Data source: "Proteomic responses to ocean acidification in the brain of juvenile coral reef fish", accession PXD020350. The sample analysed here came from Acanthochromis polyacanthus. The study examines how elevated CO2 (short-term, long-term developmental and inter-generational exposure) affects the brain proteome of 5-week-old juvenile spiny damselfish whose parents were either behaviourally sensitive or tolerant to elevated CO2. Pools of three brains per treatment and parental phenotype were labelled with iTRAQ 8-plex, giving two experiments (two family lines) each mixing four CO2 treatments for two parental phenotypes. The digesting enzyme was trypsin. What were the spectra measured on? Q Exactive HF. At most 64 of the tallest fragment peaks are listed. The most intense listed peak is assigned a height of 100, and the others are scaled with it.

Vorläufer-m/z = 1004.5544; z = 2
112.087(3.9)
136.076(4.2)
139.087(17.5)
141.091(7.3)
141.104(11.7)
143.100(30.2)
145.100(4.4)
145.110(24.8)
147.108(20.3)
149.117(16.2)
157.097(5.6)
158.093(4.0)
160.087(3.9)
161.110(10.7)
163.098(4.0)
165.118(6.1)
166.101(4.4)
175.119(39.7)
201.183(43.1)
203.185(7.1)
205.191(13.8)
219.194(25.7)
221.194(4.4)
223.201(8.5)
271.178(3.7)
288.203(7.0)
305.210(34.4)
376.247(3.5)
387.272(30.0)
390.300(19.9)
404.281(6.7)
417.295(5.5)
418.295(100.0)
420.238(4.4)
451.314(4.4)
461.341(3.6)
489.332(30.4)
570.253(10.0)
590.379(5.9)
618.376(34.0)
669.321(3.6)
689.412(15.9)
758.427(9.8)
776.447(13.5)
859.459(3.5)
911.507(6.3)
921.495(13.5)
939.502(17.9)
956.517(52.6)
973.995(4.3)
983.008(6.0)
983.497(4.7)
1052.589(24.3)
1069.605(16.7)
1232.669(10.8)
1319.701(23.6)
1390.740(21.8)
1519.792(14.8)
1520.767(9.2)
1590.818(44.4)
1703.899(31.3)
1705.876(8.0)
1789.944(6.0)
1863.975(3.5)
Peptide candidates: {"[+304.2054]-IAEASYLPTQQDVLR": 0.99}
Molecular formula: C82[13C]7H146N23[15N]O28; Calculated monoisotopic mass: 2007.0944 Da; Bonds covered: 12 of 14; Precursor neutral mass: 2007.094 Da; Stretches of unproven order: Q10-D12
Peak identities: 112.09 immonium R-NH3, 136.08 immonium Y, 158.09 y1-NH3, 175.12 y1, 271.18 y2-NH3, 288.20 y2, 305.21 tag ion, 387.27 y3, 390.30 a1, 418.30 b1, 461.34 a2, 489.33 b2, 570.25 internal PTQQD, 590.38 a3, 618.38 b3, 669.32 internal PTQQDV, 689.41 b4, 758.43 y6, 776.45 b5, 859.46 y7, 921.50 b6-H2O, 939.50 b6, 956.52 y8, 1052.59 b7, 1069.61 y9, 1232.67 y10, 1319.70 y11, 1390.74 y12, 1519.79 y13, 1590.82 y14, 1703.90 b13-NH3